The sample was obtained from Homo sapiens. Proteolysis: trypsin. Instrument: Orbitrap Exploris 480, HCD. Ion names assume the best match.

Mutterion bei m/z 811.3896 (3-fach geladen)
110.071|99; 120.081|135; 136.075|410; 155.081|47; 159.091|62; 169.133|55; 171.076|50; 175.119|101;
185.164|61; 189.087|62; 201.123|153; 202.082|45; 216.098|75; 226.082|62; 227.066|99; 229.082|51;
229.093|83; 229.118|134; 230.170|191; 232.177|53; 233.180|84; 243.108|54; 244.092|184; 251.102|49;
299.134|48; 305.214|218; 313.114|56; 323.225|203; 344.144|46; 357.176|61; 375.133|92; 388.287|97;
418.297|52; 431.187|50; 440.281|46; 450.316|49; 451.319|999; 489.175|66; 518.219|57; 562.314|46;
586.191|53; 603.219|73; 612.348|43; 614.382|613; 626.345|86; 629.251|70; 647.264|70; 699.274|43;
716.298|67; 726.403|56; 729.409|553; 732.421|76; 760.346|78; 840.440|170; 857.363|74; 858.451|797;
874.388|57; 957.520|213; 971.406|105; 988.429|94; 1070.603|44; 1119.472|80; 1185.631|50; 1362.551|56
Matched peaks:
136.075 → imm Y
171.076 → b2-H2O
189.087 → b2
201.123 → int. DL-CO
202.082 → int. NS
216.098 → int. SQ
229.093 → int. NN
229.118 → int. DL
243.108 → int. QN
244.092 → int. QD
299.134 → b3-H2O
305.214 → cleaved tag
344.144 → int. VED
357.176 → int. ELN
375.133 → int. MQD
431.187 → b4
451.319 → y1
489.175 → int. NMQD
518.219 → b5
614.382 → y2
629.251 → b6-H2O
647.264 → b6
729.409 → y3
760.346 → b7
840.440 → y4-H2O
857.363 → b8-NH3
858.451 → y4
874.388 → b8
957.520 → y5
971.406 → b9-NH3
988.429 → b9
1070.603 → y6
1119.472 → b10
1185.631 → y7
1362.551 → b12
Interpretation: TSQNSELNNMQDLVEDYK[+304.2071] (near certain, 99%)
Calculated monoisotopic mass: 2431.1498 Da | Precursor error: -1.2 ppm | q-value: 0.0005 | Precursor neutral mass: 2431.147 Da | Stretches of unproven order: T1-S2, Q3-N4